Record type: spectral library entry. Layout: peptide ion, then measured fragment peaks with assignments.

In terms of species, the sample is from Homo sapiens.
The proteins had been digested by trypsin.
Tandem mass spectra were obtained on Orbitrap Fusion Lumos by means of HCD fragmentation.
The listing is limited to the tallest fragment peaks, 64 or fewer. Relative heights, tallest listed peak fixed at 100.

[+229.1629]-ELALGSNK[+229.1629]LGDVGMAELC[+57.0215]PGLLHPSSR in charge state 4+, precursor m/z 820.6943
110.071:11 [H immonium];
133.042:10 [C(cam) immonium];
136.076:6;
155.081:6 [int(PG)];
178.317:15;
178.337:20;
201.087:5 [int(AE)];
230.169:14 [whole tag];
268.165:10 [int(PGL)];
274.187:10;
292.150:5 [y5(2+)];
315.112:6 [int(C[+57.0215]PG)];
359.213:8 [b1];
381.251:4 [int(PGLL)];
429.206:5 [y4-NH3];
446.235:60 [y4];
472.296:6 [b2];
482.272:26 [y9(2+)];
490.314:4;
494.746:6;
517.772:6;
518.309:10 [int(PGLLH)];
543.334:14 [b3];
562.288:4 [y10(2+)];
566.266:4 [y5-NH3];
583.294:24 [y5];
586.340:10;
636.390:25 [b8(2+)];
656.415:11 [b4];
692.934:11 [b9(2+)];
696.377:15 [y6];
713.443:6 [b5];
721.445:8 [b10(2+)];
745.419:4;
749.405:20;
778.450:5;
778.956:65 [b11(2+)];
809.461:4 [y7];
828.490:21 [b12(2+)];
856.483:6;
857.000:53 [b13(2+)];
862.487:13;
866.481:15 [y8];
891.425:4;
908.521:8;
922.520:36 [b14(2+)];
946.513:5 [y9-NH3];
958.037:31 [b15(2+)];
959.029:4;
963.535:100 [y9];
965.526:7;
977.519:6;
988.484:30;
1008.570:9;
1022.070:5;
1022.559:74 [b16(2+)];
1079.097:25 [b17(2+)];
1087.568:5;
1123.568:21 [y10];
1145.114:6;
1159.114:11 [b18(2+)];
1162.595:9;
1200.630:4;
1236.646:8 [y11]
Estimated probability: 99%

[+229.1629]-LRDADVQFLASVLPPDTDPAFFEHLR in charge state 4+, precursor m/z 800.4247
120.081:29 [F immonium];
175.119:7 [y1];
178.331:28;
227.103:6;
230.170:13 [whole tag];
310.140:8 [int(PPD)];
343.255:5 [b1];
376.277:20;
400.729:8 [b5(2+)];
425.262:9 [y3];
429.163:12 [int(PDTD)];
504.335:17;
508.770:11 [y8(2+)];
514.291:27 [b7(2+)];
525.757:6;
526.215:32 [int(PPDTD)];
536.306:11;
565.350:7;
573.828:11;
587.825:66 [b8(2+)];
617.424:5;
630.369:8;
644.367:55 [b9(2+)];
672.408:5;
679.886:56 [b10(2+)];
688.359:6;
701.379:15 [y5];
709.402:7;
714.398:100 [b11-H2O(2+)];
718.460:8;
722.856:7 [y12(2+)];
723.400:60 [b11(2+)];
759.445:5;
763.932:34 [b12-H2O(2+)];
771.374:46 [y13(2+)];
772.934:10 [b12(2+)];
796.461:5;
808.459:6;
809.965:12;
810.467:25;
829.483:9 [b13(2+)];
848.442:15 [y6];
870.000:8;
883.498:7;
884.000:18;
886.471:8;
919.474:10 [y7];
933.520:11;
997.047:11;
999.507:7 [y8-NH3];
1001.499:16;
1016.531:87 [y8];
1027.571:8 [b7];
1068.522:6;
1131.545:5 [y9];
1148.596:5;
1149.121:6;
1174.646:6 [b8];
1232.597:7 [y10];
1262.617:6;
1347.631:7 [y11];
1444.678:14 [y12];
1445.708:13;
1541.729:8 [y13]
Estimated probability: 99%

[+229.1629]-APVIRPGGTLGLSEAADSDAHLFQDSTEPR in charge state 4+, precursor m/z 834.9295
110.064:4;
110.071:48 [H immonium];
111.862:3;
121.169:3;
145.481:3;
153.637:3;
159.098:3;
171.112:5 [int(LG)];
175.119:15 [y1];
176.349:3;
178.321:69;
178.341:26;
181.108:5 [int(AH-CO)];
209.103:9 [int(AH)];
223.156:5;
230.170:75 [whole tag];
238.217:4;
244.140:13;
246.977:4;
255.145:11 [y2-NH3];
272.171:44 [y2];
273.213:9 [a1];
301.207:16 [b1];
301.244:55;
329.239:86;
383.761:5 [b5(2+)];
458.272:34;
532.069:5;
588.260:5;
589.296:24 [y5];
615.297:7 [y10(2+)];
624.880:8 [b11(2+)];
650.819:6 [y11(2+)];
681.427:20 [b12(2+)];
704.321:6 [y6];
724.946:8 [b13(2+)];
734.396:5;
740.066:6;
749.071:7 [b21(3+)];
749.386:6;
749.740:8;
771.436:6;
788.948:5;
789.469:28 [b14(2+)];
811.495:7;
824.985:14 [b15(2+)];
830.940:6;
832.383:19 [y7];
858.467:10;
860.502:9 [b16(2+)];
918.015:26 [b17(2+)];
979.452:59 [y8];
997.583:8;
1010.552:7;
1017.827:4;
1019.049:60 [b19(2+)];
1054.564:43 [b20(2+)];
1092.529:33 [y9];
1211.673:10;
1243.683:7;
1323.709:5;
1340.721:100;
1512.821:11
Estimated probability: 99%